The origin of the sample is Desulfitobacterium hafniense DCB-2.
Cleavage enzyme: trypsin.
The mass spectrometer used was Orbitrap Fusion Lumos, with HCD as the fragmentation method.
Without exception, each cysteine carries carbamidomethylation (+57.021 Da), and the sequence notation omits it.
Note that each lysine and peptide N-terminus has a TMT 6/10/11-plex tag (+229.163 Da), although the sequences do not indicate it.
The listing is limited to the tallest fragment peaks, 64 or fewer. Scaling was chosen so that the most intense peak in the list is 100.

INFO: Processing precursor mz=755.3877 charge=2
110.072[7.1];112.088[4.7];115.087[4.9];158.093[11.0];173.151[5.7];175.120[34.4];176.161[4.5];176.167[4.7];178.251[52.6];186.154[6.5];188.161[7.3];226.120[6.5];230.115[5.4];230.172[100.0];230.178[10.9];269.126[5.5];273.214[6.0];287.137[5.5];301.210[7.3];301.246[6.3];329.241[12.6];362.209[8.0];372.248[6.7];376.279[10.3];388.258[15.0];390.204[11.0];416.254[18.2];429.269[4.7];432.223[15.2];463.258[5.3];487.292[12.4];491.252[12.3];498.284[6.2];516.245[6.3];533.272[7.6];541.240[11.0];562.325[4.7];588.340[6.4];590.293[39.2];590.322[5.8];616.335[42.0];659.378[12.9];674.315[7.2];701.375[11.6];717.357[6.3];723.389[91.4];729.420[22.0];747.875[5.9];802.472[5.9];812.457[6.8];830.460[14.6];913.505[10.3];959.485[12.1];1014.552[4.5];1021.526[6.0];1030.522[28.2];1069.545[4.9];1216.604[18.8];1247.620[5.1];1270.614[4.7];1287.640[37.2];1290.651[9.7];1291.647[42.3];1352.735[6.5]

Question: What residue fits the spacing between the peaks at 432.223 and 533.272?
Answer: Measured gap 101.049 versus residue mass 101.048: a match to threonine (T).

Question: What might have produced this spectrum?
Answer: WAELTM[Oxidation]TQER (99%)

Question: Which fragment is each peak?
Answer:
230.172,tag ion
723.389,parent-CH4SO 2+
616.335,b(3)
175.120,y(1)
1030.522,y(9)-CH4SO
729.420,b(4)
416.254,b(1)
432.223,y(3)
388.258,a(1)
830.460,b(5)
487.292,b(2)
959.485,b(6)-H2O
158.093,y(1)-NH3
913.505,b(6)-CH4SO
533.272,y(4)
812.457,b(5)-H2O
588.340,a(3)
516.245,y(4)-NH3
717.357,y(6)-CH4SO
802.472,a(5)
287.137,y(2)-NH3
112.088,imm R-NH3
1014.552,b(7)-CH4SO

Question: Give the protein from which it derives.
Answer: Carbon monoxide dehydrogenase (Dhaf_3792, B8FRP8), residues 163 to 172.